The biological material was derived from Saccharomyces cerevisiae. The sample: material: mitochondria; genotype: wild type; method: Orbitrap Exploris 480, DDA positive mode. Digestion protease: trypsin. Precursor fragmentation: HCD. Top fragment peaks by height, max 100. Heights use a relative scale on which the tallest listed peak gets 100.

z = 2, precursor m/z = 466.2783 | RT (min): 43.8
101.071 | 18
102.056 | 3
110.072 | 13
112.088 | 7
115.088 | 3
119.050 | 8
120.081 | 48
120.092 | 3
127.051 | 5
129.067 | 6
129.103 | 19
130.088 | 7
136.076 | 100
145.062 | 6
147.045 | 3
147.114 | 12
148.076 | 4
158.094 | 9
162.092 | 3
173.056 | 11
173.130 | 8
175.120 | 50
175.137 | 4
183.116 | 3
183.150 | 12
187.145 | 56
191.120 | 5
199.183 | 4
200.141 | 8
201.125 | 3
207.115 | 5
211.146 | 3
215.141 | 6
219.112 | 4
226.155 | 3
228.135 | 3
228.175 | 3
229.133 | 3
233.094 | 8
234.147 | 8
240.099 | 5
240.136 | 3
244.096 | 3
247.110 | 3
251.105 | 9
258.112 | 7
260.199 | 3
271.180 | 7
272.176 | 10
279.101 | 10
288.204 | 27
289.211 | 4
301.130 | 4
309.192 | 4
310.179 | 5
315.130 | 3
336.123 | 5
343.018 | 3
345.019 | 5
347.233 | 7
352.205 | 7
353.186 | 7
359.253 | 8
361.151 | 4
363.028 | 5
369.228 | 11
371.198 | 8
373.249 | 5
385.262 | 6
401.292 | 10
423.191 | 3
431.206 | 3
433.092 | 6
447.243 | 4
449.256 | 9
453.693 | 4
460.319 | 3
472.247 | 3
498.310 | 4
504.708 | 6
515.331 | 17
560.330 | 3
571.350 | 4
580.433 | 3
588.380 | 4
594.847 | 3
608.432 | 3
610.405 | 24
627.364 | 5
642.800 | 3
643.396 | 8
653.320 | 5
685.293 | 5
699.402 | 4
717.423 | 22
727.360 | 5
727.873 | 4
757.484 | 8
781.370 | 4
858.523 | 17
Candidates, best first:
* TIEQLLSK | 99%
Modifications: none
Formula: C41H74N10O14
Precursor error: +3.7 ppm
Share of listed intensity explained: 20%
Bond coverage: 6 of 7
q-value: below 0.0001
Measured neutral mass: 930.542 Da
Residues the ladder does not order: T1-I2
Fragment ions: 101.071 [Q immonium], 102.056 [E immonium], 129.103 [y(1)-H2O], 130.088 [y(1)-NH3], 147.114 [y(1)], 187.145 [a(2)], 215.141 [b(2)], 234.147 [y(2)], 347.233 [y(3)], 460.319 [y(4)], 472.247 [b(4)], 571.350 [y(5)-NH3], 588.380 [y(5)], 717.423 [y(6)]